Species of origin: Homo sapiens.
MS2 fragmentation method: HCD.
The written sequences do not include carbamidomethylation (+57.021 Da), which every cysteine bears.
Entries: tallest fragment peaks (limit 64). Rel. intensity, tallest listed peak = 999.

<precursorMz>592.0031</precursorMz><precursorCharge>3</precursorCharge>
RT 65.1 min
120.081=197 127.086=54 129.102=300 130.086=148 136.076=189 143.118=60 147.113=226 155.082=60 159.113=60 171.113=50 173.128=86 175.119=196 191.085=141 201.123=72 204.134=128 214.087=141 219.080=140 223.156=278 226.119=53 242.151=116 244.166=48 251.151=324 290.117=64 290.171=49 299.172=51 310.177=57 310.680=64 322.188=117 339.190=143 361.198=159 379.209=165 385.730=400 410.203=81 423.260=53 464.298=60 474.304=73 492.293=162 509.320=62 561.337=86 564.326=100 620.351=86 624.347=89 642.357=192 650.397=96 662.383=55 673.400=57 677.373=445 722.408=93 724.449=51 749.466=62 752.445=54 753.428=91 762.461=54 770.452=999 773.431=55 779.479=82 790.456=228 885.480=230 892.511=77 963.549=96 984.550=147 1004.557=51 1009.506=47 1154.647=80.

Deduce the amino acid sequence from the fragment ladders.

From precursor m/z 592.0031 and charge 3+, the neutral mass comes to 1772.987 Da.

Start at 19.018 (water plus a proton) and follow the y series from the C-terminus:
y1 147.113: +128.095 = K
y2 204.134: +57.021 = G
y 673.400: +469.266 = an open gap
y 770.452: +97.052 = P
y 885.480: +115.028 = D
y 984.550: +99.070 = V
y 1154.647: +170.097 = possibly A + V, or G + L/I (order not shown)
Spacing between the final y ion and MH+: 619.35 = an open gap

For the b series, read from the N-terminus and start from a proton (1.007):
b2 251.151: +250.144 = possibly H + L/I (order not shown)
b3 379.209: +128.058 = Q
b4 492.293: +113.084 = L/I
b5 620.351: +128.058 = Q
b6 677.373: +57.022 = G
b7 790.456: +113.083 = L/I
b9 1004.557: +214.101 = possibly D + V (order not shown)

Partial sequence: <250.144>QLQGLVDP<469.266>GK. Any L could be I.

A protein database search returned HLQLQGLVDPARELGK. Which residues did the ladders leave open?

250.144 = HL (calculated 250.143)
469.266 = AREL (calculated 469.265)
Its calculated mass is 1772.990 Da, and the precursor gives 1772.987.

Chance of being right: 99%
Fragment matches:
- 129.10: y1-H2O
- 130.09: y1-NH3
- 143.12: int. GL-CO
- 147.11: y1
- 159.11: y3^2
- 171.11: int. GL
- 204.13: y2
- 223.16: a2
- 242.15: int. LQ
- 251.15: b2
- 299.17: int. LQG
- 310.68: b5^2
- 339.19: b6^2
- 361.20: b3-H2O
- 379.21: b3
- 385.73: y7^2
- 464.30: a4
- 492.29: b4
- 620.35: b5
- 624.35: int. PARELG
- 673.40: y6
- 677.37: b6
- 752.45: y7-H2O
- 753.43: y7-NH3
- 762.46: a7
- 770.45: y7
- 773.43: b7-NH3
- 790.46: b7
- 885.48: y8
- 984.55: y9
- 1004.56: b9
- 1154.65: y11